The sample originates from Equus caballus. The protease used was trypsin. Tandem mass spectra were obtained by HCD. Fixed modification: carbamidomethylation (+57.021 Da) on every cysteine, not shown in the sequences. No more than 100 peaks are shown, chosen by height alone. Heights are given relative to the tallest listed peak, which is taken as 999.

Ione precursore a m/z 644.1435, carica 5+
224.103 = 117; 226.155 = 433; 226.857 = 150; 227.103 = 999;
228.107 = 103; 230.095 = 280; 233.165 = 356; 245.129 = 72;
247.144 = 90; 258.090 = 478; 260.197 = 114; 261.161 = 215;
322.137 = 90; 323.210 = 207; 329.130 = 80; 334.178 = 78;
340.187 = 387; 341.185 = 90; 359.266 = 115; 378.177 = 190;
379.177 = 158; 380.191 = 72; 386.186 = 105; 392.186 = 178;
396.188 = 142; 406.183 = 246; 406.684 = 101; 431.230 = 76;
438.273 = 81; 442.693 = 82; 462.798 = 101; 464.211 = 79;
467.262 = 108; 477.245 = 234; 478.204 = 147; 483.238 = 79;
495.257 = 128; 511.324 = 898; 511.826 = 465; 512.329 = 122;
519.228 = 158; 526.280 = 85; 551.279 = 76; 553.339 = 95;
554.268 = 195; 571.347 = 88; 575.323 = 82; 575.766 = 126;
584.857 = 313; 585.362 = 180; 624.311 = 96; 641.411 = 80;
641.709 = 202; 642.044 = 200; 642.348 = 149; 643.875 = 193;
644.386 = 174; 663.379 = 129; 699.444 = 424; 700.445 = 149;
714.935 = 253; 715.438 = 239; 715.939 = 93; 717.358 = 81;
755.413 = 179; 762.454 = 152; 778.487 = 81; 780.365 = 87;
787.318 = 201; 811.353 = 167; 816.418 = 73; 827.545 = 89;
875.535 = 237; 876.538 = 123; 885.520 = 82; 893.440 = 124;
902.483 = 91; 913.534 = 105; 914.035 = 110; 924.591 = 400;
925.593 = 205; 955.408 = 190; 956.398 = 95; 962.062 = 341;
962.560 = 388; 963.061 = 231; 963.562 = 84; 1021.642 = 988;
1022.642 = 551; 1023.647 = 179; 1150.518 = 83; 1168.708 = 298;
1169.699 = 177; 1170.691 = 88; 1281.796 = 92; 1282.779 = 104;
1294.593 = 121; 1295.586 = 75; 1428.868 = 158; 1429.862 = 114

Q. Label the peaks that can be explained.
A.
260.20: y2 +LK
359.27: y3 +V
699.44: y6 +PKD
827.55: y7 +K
924.59: y8 +P
462.80: y8(2+)
1021.64: y9 +P
511.32: y9(2+)
1168.71: y10 +F
584.86: y10(2+)
1281.80: y11 +I
1428.87: y12 +F
714.94: y12(2+)
571.35: y15(3+) +PSV
913.53: y17(2+) +GG
962.06: y18(2+) +P
641.71: y18(3+)
787.32: b7
442.69: b8(2+) +P
955.41: b9 +A
478.20: b9(2+)
1294.59: b12 +PEL
224.10: b3-H2O
323.21: int PPK
329.13: int CPA
334.18: int SVF
340.19: int PEL
341.19: int PKD
386.19: int CPK
396.19: int PGGPS
431.23: int PSVF
483.24: int PCPK
495.26: int PGGPSV
551.28: int PELPGG
553.34: int PKDVL
663.38: int PPKPKD
511.83: y9(2+)+i
512.33: y9(2+)+2i
585.36: y10(2+)+i
642.04: y18(3+)+i
700.45: y6+i
715.44: y12(2+)+i
715.94: y12(2+)+2i
914.04: y17(2+)+i
925.59: y8+i
962.56: y18(2+)+i
963.06: y18(2+)+2i
963.56: y18(2+)+3i
1022.64: y9+i
1023.65: y9+2i
1295.59: b12+i
1429.86: y12+i

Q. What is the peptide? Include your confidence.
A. GSPCPKCPAPELPGGPSVFIFPPKPKDVLK
Confidence in the match: 0.99

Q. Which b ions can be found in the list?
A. b7, b8, b9 and b12.